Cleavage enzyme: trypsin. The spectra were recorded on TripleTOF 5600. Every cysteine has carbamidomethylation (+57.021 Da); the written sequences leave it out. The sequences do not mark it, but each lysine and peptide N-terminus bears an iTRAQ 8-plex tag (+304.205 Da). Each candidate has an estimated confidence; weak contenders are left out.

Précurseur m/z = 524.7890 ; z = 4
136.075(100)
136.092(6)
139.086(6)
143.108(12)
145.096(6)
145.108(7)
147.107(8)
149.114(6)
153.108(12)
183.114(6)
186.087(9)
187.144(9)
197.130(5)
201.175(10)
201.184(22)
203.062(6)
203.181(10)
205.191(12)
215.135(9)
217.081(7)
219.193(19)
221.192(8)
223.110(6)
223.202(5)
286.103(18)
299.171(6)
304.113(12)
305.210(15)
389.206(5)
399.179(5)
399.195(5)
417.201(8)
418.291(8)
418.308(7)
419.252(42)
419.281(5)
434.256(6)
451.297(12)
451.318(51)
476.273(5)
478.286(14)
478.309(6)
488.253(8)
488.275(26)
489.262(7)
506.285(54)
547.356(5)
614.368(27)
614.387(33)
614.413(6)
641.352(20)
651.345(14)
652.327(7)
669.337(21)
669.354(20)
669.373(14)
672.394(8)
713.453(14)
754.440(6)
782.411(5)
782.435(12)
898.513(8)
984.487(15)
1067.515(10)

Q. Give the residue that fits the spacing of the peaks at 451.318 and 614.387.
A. The residue mass of tyrosine (Y) is 163.063, which matches the gap of 163.069.

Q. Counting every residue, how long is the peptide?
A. The peptide is 13 residues long.

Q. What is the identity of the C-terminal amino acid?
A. K (lysine).

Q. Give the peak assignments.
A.
ion	m/z
y1	451.318
y2	614.387
y3	713.453
y5	898.513
b1	419.252
b2	506.285
b3	669.354
b4	782.435
b6	984.487
b2-H2O	488.275
b2-NH3	489.262
b3-H2O	651.345
b3-NH3	652.327
b7-H2O	1067.515
a2	478.286
a3	641.352
a4	754.440
internal-GQ	186.087
internal-DT	217.081
internal-SDT-H2O	286.103
internal-LGQ	299.171
internal-SDT	304.113
Imm-Y	136.075
cleaved tag	305.210

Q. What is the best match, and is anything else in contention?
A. NSYISDTLGQVYK (confidence 99%)

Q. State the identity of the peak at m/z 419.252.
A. That peak, m/z 419.252, is b1: the first residue (N), charge 1+.

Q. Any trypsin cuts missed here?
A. Zero missed sites.